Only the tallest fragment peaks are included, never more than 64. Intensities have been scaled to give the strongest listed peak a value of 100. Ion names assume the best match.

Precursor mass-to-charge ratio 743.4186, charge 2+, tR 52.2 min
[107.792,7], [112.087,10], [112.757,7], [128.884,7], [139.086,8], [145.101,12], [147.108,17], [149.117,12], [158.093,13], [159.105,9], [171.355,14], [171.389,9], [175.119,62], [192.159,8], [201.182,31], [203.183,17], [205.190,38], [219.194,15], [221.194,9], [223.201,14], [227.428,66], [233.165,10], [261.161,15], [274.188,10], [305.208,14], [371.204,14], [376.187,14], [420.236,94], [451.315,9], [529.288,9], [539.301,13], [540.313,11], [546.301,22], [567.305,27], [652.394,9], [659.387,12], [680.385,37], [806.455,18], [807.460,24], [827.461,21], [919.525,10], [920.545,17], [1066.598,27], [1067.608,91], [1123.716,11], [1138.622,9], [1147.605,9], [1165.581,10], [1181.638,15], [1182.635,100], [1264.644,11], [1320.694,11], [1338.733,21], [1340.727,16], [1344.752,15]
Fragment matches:
m/z 175.119: y1 +R
m/z 274.188: y2 +V
m/z 546.301: y5 +GTN
m/z 659.387: y6 +L
m/z 806.455: y7 +F
m/z 919.525: y8 +L
m/z 1066.598: y9 +F
m/z 420.236: b1 +[+304.2054]-D
m/z 567.305: b2 +F
m/z 680.385: b3 +L
m/z 827.461: b4 +F
m/z 158.093: y1-NH3
m/z 371.204: y3-NH3
m/z 652.394: a3
m/z 112.087: imm. R-NH3
Rank 1: [+304.2054]-DFLFLGTNVR
Confidence in the match: 0.99
PTMs: an iTRAQ 8-plex tag on the N-terminus | Calculated monoisotopic mass: 1484.8294 Da | Share of listed intensity explained: 34% | Observed mass: 1484.823 Da | Stretches of unproven order: G6-N8

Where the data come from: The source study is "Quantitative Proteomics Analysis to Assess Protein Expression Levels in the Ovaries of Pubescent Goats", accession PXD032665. The sample was sourced from Capra hircus. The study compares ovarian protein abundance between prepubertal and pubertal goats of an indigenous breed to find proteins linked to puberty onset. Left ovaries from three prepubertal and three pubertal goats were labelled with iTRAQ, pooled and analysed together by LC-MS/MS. The sample: strain: Anhui white goat; material: ovary; itraq mix: prepubertal and pubertal ovaries. The digest was prepared with trypsin. The instrument used was Q Exactive HF.